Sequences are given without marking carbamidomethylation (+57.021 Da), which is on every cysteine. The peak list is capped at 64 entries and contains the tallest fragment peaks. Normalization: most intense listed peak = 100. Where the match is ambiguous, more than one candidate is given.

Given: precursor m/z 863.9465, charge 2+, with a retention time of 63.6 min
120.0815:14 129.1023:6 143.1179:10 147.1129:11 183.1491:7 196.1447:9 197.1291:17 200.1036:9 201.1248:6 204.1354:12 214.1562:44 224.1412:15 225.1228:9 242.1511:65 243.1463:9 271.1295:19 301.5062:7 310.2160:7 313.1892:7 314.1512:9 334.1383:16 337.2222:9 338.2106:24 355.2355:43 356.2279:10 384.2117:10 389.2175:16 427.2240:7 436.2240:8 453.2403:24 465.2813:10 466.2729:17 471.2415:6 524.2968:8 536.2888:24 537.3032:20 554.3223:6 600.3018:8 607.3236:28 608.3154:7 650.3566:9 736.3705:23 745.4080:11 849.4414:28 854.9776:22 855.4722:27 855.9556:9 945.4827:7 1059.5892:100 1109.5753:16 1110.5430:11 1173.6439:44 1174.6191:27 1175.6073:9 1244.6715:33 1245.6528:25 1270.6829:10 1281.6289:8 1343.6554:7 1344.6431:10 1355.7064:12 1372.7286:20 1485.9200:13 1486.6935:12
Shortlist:
  (fo)-EIISFGSGYGGNSLLGK (confidence 40%)
Ion assignments:
m/z 120.0815: imm F
m/z 129.1023: y(1)-H2O
m/z 147.1129: y(1)
m/z 204.1354: y(2)
m/z 271.1295: b(2)
m/z 384.2117: b(3)
m/z 453.2403: b(4)-H2O
m/z 471.2415: b(4)
m/z 600.3018: b(5)-H2O
m/z 745.4080: y(8)
m/z 1109.5753: y(12)
m/z 1343.6554: y(14)

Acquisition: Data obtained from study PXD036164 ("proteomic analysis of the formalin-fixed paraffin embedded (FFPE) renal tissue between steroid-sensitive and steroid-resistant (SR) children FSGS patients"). Origin (species): Homo sapiens. Digestion of the proteins employed trypsin. Peptides were fragmented with HCD and the spectra were recorded on Q Exactive HF.